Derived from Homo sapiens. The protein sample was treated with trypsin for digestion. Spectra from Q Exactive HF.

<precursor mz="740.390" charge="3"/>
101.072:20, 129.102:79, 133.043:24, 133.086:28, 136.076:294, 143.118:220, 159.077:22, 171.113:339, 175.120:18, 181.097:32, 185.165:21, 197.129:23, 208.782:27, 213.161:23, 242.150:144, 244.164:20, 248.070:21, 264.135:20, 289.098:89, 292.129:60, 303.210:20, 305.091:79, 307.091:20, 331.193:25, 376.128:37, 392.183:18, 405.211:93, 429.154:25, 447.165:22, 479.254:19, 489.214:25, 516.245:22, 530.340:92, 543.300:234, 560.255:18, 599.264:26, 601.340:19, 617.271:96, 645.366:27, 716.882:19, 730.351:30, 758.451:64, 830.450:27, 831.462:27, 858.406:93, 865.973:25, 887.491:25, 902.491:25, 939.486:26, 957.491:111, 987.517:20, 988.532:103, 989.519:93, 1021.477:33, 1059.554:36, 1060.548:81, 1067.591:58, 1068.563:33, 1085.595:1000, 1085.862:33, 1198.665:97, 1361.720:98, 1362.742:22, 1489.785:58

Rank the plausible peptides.
VAASC(cam)GAIQYIPTELDQVRK, 0.99

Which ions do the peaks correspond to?
101.072  Imm-Q
129.102  y1-H2O
133.043  Imm-C(cam)
136.076  Imm-Y
143.118  a2
159.077  internal AS
171.113  b2
242.150  b3
248.070  internal SC(cam)
264.135  internal QY-CO
289.098  internal C(cam)GA
292.129  internal QY
303.210  y2
305.091  internal SC(cam)G
376.128  internal ASC(cam)G
405.211  internal IQY
489.214  b5
530.340  y4
543.300  y9++
599.264  b7-H2O
617.271  b7
645.366  y5
730.351  b8
758.451  y6
858.406  b9
865.973  y15++
887.491  y7
988.532  y8
989.519  y17++
1021.477  b10
1060.548  y19++
1067.591  y9-H2O
1068.563  y9-NH3
1085.595  y9
1198.665  y10
1361.720  y11
1489.785  y12

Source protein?
Eukaryotic translation initiation factor 3 subunit M (EIF3M, Q7L2H7), residues 130 to 149.